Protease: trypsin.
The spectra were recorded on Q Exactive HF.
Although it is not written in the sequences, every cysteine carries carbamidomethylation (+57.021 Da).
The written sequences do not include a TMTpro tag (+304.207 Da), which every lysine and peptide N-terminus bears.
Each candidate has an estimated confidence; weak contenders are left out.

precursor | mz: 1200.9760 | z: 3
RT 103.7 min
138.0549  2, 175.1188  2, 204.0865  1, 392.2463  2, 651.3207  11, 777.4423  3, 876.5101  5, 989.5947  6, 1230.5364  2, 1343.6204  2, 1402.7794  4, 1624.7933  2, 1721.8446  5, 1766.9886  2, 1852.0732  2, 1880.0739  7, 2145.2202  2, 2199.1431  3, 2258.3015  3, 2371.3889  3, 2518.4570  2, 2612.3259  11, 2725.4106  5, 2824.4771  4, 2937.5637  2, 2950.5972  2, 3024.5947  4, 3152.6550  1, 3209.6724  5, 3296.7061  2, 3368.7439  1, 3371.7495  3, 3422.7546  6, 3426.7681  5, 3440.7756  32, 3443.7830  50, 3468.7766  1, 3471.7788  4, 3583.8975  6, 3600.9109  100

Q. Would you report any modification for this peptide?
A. No modifications to list.

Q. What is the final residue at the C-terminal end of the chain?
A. The residue is arginine (R).

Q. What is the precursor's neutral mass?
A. The m/z less the proton mass (1.00728), all multiplied by 3, is 3599.906 Da.

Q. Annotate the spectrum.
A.
mz,ion
175.1188,y1 +R
651.3207,y5
1230.5364,y9
1343.6204,y10 +I
1624.7933,y13 +PAI
1721.8446,y14 +P
2199.1431,y19
2612.3259,y22 +PCR
2725.4106,y23 +L
2824.4771,y24 +V
2937.5637,y25 +L
3024.5947,y26 +S
3152.6550,y27 +Q
3209.6724,y28 +G
392.2463,b1 +S
777.4423,b5
876.5101,b6 +V
989.5947,b7 +L
1402.7794,b10 +PCR
1766.9886,b14
1880.0739,b15 +L
2145.2202,b18 +PPA
2258.3015,b19 +I
2371.3889,b20 +I
2518.4570,b21 +F
2950.5972,b24 +WMD
1852.0732,a15
3600.9109,precursor

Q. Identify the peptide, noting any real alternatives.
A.
  SGQSLVLPCRPPIGLPPAIIFWMDNSFQR (almost certain, 99%)

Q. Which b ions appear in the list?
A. b1, b5, b6, b7, b10, b14, b15, b18, b19, b20, b21 and b24.